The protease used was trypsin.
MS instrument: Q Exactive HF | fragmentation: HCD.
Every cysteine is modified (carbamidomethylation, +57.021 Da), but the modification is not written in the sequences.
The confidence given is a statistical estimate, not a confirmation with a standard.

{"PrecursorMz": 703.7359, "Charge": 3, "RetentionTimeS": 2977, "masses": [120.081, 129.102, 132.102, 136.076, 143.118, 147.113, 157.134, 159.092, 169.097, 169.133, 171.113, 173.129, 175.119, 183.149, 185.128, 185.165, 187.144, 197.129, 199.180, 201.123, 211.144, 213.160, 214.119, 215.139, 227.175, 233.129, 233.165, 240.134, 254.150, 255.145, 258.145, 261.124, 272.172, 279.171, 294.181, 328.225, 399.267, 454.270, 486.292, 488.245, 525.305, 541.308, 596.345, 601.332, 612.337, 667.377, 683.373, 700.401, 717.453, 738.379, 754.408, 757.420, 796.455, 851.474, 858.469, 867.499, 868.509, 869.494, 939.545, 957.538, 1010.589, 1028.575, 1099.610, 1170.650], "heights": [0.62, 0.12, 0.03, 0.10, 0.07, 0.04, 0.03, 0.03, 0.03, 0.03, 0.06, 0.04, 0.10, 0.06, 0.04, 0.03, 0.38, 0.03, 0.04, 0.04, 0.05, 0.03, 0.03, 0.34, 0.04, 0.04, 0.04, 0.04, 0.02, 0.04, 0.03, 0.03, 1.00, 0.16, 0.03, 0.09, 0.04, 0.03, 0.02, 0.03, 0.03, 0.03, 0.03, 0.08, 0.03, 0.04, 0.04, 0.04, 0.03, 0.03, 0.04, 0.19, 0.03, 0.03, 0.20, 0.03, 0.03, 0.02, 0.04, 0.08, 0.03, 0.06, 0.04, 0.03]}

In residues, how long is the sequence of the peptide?
Residues: 22.

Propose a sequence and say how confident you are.
1. TLLASPLTAAAAAVTGVITDPR 99%

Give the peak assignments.
175.119 y1, 272.172 y2, 488.245 y4, 601.332 y5, 700.401 y6, 757.420 y7, 858.469 y8, 957.538 y9, 1028.575 y10, 1099.610 y11, 1170.650 y12, 215.139 b2, 328.225 b3, 486.292 b5, 868.509 b9, 939.545 b10, 1010.589 b11, 255.145 y2-NH3, 683.373 y6-NH3, 541.308 y11-H2O(2+), 612.337 y13-H2O(2+), 197.129 b2-H2O, 187.144 a2, 143.118 int. AV-CO, 157.134 int. LA-CO, 171.113 int. AV, 173.129 int. VT-CO, 183.149 int. PL-CO, 185.128 int. LA, 185.165 int. VI-CO, 199.180 int. LL-CO, 201.123 int. VT, 211.144 int. PL, 213.160 int. VI, 214.119 int. AAA, 227.175 int. LL, 240.134 int. VTG-H2O, 258.145 int. VTG, 454.270 int. PLTAA, 525.305 int. PLTAAA

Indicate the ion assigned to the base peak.
m/z 272.172, ion y2, the last 2 residues (PR), charge 1+.

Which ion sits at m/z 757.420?
The peak at m/z 757.420 is the ion y7, which here means the last 7 residues (GVITDPR), charge 1+.